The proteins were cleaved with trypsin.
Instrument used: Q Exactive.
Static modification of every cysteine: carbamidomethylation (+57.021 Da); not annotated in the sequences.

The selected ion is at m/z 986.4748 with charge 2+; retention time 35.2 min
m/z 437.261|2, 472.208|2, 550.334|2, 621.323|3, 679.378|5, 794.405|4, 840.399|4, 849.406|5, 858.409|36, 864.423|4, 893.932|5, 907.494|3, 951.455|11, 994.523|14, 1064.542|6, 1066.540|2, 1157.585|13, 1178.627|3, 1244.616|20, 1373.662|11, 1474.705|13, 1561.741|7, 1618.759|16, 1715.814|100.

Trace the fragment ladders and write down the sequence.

Precursor (2+) at m/z 986.4748: neutral mass 1970.935 Da.

y series, read from the C-terminus, beginning at water plus a proton (19.018):
y 550.334: +531.316 = a gap, left open
y 679.378: +129.044 = E
y 794.405: +115.027 = D
y 907.494: +113.089 = L/I
y 994.523: +87.029 = S
y 1157.585: +163.062 = Y
y 1244.616: +87.031 = S
y 1373.662: +129.046 = E
y 1474.705: +101.043 = T
y 1561.741: +87.036 = S
y 1618.759: +57.018 = G
y 1715.814: +97.055 = P
Last y ion to MH+: 256.13 = a mass that would fit Q + Q

What the steps support is (256.13 Da)PGSTESYSLDE(531.316 Da); they leave the rest open. Read L as L or I.

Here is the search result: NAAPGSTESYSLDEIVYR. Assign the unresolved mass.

NAA accounts for the 256.13 gap (calc. 256.117).
IVYR accounts for the 531.316 gap (calc. 531.317).
The peptide's calculated mass is 1970.922 Da.

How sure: 0.90
Explained peaks: 472.21: internal-PGSTE; 550.33: y4; 679.38: y5; 794.41: y6; 849.41: y15-H2O^2; 858.41: y15^2; 893.93: y16^2; 907.49: y7; 994.52: y8; 1157.59: y9; 1244.62: y10; 1373.66: y11; 1474.71: y12; 1561.74: y13; 1618.76: y14; 1715.81: y15